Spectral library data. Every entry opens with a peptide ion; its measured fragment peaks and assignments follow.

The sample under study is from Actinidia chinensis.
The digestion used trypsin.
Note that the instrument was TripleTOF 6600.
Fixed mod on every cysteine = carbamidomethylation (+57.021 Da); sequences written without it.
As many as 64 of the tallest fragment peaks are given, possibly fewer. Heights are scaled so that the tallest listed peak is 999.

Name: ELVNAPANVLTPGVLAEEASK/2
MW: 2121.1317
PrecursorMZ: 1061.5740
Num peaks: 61
186.09 62 internal-NA
199.18 37
214.12 74 internal-VN
215.14 49 a2
234.15 49 y2
243.13 94 b2
269.15 25
283.14 37
285.16 37
315.13 74
342.20 49 b3
382.21 99
428.21 99
456.25 86 b4
482.25 62
495.29 49 internal-PANVL
499.28 111
509.27 149 b5-18
510.26 136 b5-17
527.28 265 b5
563.27 37 y5
567.28 37
579.31 49
624.35 37
680.37 37
747.39 111 y7
764.39 37
767.38 37
792.38 62 b8-17
798.44 123 y16^2
809.41 111 b8
873.45 37
891.47 24 b9-17
903.47 51 y9
908.47 173 b9
1000.53 999 y10
1004.53 38 b10-17
1021.58 50 b10
1083.58 37 y11-18
1101.58 411 y11
1105.58 49 b11-17
1122.63 123 b11
1157.54 37
1165.62 25
1214.67 434 y12
1291.68 25
1305.62 49
1313.74 111 y13
1313.80 37
1363.63 50
1363.75 25
1427.75 62 y14
1467.68 25
1478.67 37
1488.85 12 b15
1488.91 12
1498.77 49
1498.87 25
1499.83 25
1666.91 74 y17
1779.95 37
Confidence in the match: near certain, 99%